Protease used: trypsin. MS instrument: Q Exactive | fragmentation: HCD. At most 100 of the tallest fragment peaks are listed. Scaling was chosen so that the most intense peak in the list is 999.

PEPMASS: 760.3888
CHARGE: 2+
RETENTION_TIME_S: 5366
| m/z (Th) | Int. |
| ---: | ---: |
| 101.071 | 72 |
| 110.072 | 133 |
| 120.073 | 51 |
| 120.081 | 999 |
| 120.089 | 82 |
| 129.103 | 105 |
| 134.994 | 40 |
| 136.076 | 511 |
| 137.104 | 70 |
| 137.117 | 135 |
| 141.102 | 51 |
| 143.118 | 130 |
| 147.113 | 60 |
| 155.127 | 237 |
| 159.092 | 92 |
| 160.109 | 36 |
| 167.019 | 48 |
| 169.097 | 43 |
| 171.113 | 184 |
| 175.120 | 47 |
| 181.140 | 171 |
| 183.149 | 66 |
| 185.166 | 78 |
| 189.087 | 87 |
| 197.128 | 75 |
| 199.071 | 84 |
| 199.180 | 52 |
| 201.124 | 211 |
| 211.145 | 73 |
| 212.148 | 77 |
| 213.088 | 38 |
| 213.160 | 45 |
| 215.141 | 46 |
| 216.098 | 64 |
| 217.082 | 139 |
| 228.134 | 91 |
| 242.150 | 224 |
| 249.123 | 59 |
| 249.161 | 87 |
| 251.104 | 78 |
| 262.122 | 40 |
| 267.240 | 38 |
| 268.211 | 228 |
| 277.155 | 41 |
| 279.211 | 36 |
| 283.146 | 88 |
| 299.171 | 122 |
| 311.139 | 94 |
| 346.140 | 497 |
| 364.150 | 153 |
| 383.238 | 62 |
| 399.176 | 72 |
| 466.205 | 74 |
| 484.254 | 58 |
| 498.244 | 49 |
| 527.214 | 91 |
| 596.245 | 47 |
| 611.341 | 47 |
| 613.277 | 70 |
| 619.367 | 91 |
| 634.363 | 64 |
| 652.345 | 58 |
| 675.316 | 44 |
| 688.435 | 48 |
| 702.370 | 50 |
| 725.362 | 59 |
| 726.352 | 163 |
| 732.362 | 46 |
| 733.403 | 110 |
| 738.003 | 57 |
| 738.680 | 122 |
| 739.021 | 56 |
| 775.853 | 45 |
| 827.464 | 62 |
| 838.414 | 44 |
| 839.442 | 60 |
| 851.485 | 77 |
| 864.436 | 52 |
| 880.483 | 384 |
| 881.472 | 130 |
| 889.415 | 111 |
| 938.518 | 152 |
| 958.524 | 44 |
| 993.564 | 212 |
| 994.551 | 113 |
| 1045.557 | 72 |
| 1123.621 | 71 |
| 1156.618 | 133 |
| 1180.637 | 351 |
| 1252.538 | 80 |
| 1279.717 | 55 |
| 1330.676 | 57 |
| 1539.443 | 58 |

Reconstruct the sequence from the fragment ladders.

From precursor m/z 760.3888 and charge 2+, the neutral mass comes to 1518.763 Da.

y ladder as read from the C-terminus, with water plus a proton (19.018) as the base:
y1 155.127: +136.109 = K(+8.01)
y2 268.211: +113.084 = L/I
y3 383.238: +115.027 = D
y5 619.367: +236.129 = a mass that would fit H + V
y6 733.403: +114.036 = N
y7 880.483: +147.080 = F
y8 993.564: +113.081 = L/I
y9 1156.618: +163.054 = Y
MH+ minus the last y ion: 363.15 = a gap, left open

b series, reading in from the N-terminus, initial value a proton (1.007):
b2 217.082: +216.075 = a mass that would fit C + L/I, or D + T, or E + S
b3 364.150: +147.068 = F
b4 527.214: +163.064 = Y

That gives <216.075>FYLFN<236.129>DLK[Label:13C(6)15N(2)]; these steps do not settle the rest. Each L may be isoleucine.

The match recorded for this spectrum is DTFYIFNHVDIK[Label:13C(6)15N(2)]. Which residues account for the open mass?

DT weighs 216.075, for the gap of 216.075.
HV weighs 236.127, for the gap of 236.129.
Calculated mass 1518.760 Da; observed 1518.763 Da.

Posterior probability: 99%
Fragment assignments: imm(H) at 110.072, imm(F) at 120.081, imm(Y) at 136.076, y1-H2O at 137.117, y1 at 155.127, a2 at 189.087, b2-H2O at 199.071, b2 at 217.082, internal TF at 249.123, internal YI-CO at 249.161, y2 at 268.211, internal YI at 277.155, internal FY-CO at 283.146, internal FY at 311.139, b3-H2O at 346.140, b3 at 364.150, y3 at 383.238, internal FNH at 399.176, internal NHVD at 466.205, internal FNHV at 498.244, b4 at 527.214, y5 at 619.367, y10^2 at 652.345, y6 at 733.403, y7 at 880.483, y8 at 993.564, y9 at 1156.618